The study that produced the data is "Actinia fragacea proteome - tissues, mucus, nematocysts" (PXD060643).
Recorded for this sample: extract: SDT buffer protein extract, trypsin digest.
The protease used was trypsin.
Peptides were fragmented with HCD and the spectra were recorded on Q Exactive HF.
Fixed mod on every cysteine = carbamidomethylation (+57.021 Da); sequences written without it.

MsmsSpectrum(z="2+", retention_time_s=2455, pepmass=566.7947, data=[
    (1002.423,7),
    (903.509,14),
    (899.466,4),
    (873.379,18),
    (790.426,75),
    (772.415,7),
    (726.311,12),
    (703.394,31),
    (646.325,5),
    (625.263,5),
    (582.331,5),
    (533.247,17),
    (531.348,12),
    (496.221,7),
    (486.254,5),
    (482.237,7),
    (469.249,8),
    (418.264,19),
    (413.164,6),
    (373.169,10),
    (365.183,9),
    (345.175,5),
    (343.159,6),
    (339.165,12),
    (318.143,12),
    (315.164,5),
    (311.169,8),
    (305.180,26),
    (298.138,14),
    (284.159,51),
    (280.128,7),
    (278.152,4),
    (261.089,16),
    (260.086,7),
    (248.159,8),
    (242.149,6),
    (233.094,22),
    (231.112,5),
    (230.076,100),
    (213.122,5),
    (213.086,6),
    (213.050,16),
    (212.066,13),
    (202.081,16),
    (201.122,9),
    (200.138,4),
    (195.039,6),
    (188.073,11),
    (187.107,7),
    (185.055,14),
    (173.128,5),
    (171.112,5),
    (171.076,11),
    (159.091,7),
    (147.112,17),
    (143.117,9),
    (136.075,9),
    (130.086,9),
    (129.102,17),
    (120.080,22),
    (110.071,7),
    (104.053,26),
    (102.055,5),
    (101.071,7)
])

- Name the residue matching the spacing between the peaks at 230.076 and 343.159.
  gap=113.083; residue=leucine or isoleucine (L/I); residue mass=113.084

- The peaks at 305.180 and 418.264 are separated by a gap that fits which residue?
  A residue mass of 113.084, that of leucine or isoleucine (L/I), matches the observed gap of 113.084.

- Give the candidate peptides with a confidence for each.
  DNISGDILGTK, 99%

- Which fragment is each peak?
  y1 147.112, y2 248.159, y3 305.180, y4 418.264, y5 531.348, y7 703.394, y8 790.426, y9 903.509, b2 230.076, b3 343.159, y1-18 129.102, y1-17 130.086, y8-18 772.415, b2-18 212.066, b2-17 213.050, b4-17 413.164, a2 202.081, a3 315.164, internal LG-28 143.117, internal LG 171.112, internal IS-28 173.128, internal IS 201.122, internal SGD 260.086, internal ISGD 373.169

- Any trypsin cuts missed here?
  There are none.

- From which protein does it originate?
  peptidylprolyl isomerase (LOC116293357, A0A6P8HVF2, Actinia tenebrosa), residues 32 to 42 (not unique: other genes encoding it, 1).

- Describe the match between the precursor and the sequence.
  The calculated value is m/z 566.7959, and the resulting error is -2.0 ppm.

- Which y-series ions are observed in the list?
  y1, y2, y3, y4, y5, y7, y8 and y9.